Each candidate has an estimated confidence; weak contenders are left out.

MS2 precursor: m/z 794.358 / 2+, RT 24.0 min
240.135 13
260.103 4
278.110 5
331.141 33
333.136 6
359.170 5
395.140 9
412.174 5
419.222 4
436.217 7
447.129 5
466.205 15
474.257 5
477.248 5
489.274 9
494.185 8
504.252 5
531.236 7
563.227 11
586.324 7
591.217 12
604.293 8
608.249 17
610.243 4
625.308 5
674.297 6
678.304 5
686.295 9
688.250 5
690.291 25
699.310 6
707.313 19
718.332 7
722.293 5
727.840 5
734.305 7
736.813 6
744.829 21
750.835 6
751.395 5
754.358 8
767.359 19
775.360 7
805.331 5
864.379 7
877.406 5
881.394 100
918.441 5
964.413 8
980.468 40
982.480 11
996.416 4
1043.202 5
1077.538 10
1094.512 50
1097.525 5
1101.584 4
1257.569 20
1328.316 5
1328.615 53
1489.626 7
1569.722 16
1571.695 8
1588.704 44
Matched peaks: y5 at 489.27 | y6 at 604.29 | y7 at 767.36 | y8 at 881.39 | y9 at 980.47 | y10 at 1094.51 | y11 at 1257.57 | y12 at 1328.62 | y13^2 at 744.83 | b2 at 260.10 | b3 at 331.14 | b5 at 608.25 | b6 at 707.31 | y8-NH3 at 864.38 | b5-NH3 at 591.22 | b6-NH3 at 690.29 | int(C[+57.0215]AY) at 395.14
Peptide call: VC[+57.0215]AYNVNYDAEAAK
Est. probability: 99%
Runners-up: nothing close
Theoretical neutral mass: 1586.7035 Da; Cleavages seen: 9 of 13; Species: Flavobacterium johnsoniae; Precursor neutral mass: 1586.701 Da

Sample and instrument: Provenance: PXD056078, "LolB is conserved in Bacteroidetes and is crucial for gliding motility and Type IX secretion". The analysed material came from Flavobacterium johnsoniae. Protein digestion was performed with trypsin. MS used: timsTOF Pro.